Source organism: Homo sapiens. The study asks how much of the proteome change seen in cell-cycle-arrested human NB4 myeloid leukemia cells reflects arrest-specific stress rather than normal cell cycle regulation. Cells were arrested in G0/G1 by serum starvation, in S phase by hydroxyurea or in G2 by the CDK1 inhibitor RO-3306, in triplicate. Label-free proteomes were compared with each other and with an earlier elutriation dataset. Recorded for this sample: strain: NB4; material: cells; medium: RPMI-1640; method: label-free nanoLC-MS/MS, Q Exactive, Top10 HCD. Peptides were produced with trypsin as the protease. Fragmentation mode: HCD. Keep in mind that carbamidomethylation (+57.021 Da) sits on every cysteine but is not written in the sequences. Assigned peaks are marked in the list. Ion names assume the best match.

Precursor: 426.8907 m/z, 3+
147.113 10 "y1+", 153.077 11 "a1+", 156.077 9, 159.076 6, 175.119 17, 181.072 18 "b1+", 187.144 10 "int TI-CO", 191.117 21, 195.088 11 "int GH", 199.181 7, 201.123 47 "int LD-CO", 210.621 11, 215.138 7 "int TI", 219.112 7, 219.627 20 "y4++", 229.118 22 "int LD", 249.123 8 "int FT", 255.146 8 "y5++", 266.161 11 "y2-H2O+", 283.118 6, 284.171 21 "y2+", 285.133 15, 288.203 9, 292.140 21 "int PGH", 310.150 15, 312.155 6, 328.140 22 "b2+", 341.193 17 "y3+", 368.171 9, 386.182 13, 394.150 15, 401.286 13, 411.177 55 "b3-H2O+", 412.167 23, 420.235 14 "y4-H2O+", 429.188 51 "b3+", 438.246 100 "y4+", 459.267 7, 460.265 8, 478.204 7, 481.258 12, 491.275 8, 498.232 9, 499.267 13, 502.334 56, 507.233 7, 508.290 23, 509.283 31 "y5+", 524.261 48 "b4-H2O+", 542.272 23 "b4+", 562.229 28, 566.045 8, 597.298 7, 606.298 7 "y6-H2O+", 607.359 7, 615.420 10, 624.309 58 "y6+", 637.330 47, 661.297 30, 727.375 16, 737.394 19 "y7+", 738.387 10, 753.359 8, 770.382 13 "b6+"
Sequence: [Carbamyl]-HFTILDAPGHK
Estimated confidence: almost certain
Molecular formula: C58H87N17O16
Monoisotopic mass: 1277.6517 Da
Share of listed intensity explained: 57%
Residues whose order the peaks leave open: none